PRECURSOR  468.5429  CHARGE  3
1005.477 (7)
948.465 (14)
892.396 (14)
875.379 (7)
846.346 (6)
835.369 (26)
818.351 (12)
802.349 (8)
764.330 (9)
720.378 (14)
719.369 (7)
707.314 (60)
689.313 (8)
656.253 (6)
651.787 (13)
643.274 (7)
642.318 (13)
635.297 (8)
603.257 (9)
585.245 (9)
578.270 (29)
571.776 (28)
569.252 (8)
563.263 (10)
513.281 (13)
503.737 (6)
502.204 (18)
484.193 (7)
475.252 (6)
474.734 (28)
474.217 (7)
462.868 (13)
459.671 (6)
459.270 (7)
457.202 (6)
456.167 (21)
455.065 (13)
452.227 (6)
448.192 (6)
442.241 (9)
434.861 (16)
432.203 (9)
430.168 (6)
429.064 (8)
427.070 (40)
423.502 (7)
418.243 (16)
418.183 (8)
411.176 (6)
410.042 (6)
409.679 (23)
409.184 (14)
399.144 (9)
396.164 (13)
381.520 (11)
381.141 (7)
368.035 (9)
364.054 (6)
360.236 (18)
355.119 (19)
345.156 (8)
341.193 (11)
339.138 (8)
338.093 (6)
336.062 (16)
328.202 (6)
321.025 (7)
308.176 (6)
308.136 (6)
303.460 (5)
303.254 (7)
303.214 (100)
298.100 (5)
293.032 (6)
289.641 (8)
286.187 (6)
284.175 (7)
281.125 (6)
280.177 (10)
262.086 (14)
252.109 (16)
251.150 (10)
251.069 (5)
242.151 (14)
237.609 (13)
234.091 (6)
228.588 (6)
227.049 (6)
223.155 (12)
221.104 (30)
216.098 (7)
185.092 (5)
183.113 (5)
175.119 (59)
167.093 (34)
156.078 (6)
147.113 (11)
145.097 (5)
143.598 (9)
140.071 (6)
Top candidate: TC[+57.0215]H[+57.0215]IQEC[+57.0215]DKR - 0.90
PTMs: carbamidomethylation on C2, carbamidomethylation on H3 and carbamidomethylation on C7
Theoretical neutral mass: 1402.6082 Da
Mass error: -0.9 ppm
Explained intensity: 49%
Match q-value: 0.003
Observed mass: 1402.607 Da
Annotation:
ion	m/z
y2-NH3 2+	143.598
y1	175.119
b3 2+	228.588
a2	234.091
internal IQ	242.151
b2	262.086
y4-NH3 2+	281.125
y2-NH3	286.187
y4 2+	289.641
y2	303.214
y5-H2O 2+	345.156
internal C[+57.0215]H[+57.0215]	355.119
y8 3+	381.520
y6-H2O 2+	409.184
y6-NH3 2+	409.679
y6 2+	418.183
y3	418.243
y9 3+	434.861
b3	456.167
p-NH3 3+	462.868
y7 2+	474.734
y8-NH3 2+	563.263
b4	569.252
y8 2+	571.776
y4	578.270
y9-NH3 2+	643.274
y9 2+	651.787
y5-H2O	689.313
y5	707.314
y6-NH3	818.351
y6	835.369
y7	948.465

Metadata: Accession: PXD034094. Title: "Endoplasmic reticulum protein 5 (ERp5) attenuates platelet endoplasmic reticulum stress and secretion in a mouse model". The sample was obtained from Mus musculus. Peptides were generated by digestion with trypsin. MS/MS on Q Exactive HF, fragmentation by HCD.